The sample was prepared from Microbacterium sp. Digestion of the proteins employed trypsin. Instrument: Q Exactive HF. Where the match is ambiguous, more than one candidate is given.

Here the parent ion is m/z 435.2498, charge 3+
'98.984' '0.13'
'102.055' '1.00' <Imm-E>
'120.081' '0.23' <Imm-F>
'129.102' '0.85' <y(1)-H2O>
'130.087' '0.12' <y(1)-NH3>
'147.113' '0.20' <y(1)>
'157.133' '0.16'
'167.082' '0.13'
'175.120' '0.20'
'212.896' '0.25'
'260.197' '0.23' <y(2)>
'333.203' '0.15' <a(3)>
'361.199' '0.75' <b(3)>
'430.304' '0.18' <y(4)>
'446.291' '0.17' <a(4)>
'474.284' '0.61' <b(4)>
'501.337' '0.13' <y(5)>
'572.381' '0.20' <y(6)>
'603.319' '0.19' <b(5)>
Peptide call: RGFIEEAAGILK
Conf.: 99%
Modifications: none | Calculated mass: 1302.7296 Da | Mass error: -1.5 ppm | Intensity explained: 85% | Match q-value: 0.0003 | Neutral mass: 1302.728 Da